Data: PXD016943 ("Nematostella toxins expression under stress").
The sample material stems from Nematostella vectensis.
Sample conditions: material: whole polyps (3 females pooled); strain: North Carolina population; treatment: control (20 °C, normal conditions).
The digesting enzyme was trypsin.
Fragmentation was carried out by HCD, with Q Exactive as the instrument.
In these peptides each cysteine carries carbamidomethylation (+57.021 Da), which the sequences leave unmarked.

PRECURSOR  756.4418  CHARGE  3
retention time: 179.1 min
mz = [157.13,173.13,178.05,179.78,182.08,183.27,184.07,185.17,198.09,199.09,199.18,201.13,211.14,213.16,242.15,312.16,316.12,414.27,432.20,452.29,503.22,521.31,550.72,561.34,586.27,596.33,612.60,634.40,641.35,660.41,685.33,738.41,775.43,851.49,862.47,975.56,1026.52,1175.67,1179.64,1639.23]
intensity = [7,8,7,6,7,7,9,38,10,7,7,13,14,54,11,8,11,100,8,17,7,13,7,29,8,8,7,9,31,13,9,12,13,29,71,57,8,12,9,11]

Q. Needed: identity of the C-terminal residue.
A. It is lysine (K).

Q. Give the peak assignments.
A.
* 414.27 = y4
* 561.34 = y5
* 660.41 = y6
* 775.43 = y7
* 862.47 = y8
* 975.56 = y9
* 1175.67 = y11
* 213.16 = b2
* 641.35 = b6
* 738.41 = b7
* 851.49 = b8
* 1179.64 = b11
* 185.17 = a2
* 173.13 = int. SL-CO
* 201.13 = int. SL
* 211.14 = int. IP
* 242.15 = int. LQ
* 316.12 = int. AED
* 452.29 = int. PLLQ

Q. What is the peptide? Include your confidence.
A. LVAEDIPLLQSLLSDVFPGIK, 0.99

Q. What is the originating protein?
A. Dynein heavy chain, cytoplasmic (NEMVEDRAFT_v1g241316, A7RXA1), residues 2151 to 2171.

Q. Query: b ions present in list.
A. b2, b6, b7, b8 and b11.

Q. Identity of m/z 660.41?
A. m/z 660.41 represents y6, namely the last 6 residues (VFPGIK), charge 1+.

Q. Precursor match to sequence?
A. The expected m/z is 756.4348, making the error +9.3 ppm.